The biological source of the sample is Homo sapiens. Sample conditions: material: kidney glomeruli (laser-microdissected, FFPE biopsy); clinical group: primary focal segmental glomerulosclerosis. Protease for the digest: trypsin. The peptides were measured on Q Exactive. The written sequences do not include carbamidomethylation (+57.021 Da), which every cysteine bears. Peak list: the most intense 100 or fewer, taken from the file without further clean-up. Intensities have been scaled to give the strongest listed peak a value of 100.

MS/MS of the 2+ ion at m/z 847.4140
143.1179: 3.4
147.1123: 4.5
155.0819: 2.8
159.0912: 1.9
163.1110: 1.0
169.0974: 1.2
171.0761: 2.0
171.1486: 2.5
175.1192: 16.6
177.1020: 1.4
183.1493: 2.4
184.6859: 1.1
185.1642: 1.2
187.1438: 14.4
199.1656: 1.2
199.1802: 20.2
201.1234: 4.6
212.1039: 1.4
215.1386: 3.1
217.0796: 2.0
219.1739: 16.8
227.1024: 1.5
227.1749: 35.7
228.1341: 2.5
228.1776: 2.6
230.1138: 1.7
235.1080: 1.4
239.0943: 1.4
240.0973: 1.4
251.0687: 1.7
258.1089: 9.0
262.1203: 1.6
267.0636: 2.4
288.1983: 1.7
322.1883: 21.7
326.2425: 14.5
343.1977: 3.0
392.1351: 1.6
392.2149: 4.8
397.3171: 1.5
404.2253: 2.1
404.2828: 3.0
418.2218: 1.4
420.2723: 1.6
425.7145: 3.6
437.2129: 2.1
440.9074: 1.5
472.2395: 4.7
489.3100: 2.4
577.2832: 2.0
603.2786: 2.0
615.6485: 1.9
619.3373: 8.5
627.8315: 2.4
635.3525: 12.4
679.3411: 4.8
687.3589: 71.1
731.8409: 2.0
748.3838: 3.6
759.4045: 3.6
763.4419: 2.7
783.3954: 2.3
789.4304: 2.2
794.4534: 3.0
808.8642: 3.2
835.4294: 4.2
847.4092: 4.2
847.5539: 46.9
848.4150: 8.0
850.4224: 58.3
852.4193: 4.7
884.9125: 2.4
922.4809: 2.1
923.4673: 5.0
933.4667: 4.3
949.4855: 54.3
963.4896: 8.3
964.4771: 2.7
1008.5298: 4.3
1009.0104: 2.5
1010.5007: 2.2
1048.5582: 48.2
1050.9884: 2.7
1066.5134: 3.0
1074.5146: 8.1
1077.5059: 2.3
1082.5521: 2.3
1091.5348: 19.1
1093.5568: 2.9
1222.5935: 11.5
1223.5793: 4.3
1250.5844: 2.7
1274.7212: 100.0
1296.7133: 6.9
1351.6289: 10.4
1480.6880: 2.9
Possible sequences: {"TIQEMQQK[Formyl]LEDFR": "strong"}
Molecular formula: C72H116N20O25S
Matched intensity: 15%
Backbone bonds with an ion: 10 of 12
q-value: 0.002
Protein match: Alpha-actinin-4 (ACTN4, O43707)
Measured neutral mass: 1692.813 Da
Fragment annotation: 175.1192 = y1, 187.1438 = a2, 215.1386 = b2, 322.1883 = y2, 343.1977 = b3, 418.2218 = y6++, 437.2129 = y3, 472.2395 = b4, 603.2786 = b5, 679.3411 = y5, 731.8409 = y11-NH3++, 835.4294 = y6, 847.4092 = precursor++, 963.4896 = y7, 1074.5146 = y8-NH3, 1222.5935 = y9, 1351.6289 = y10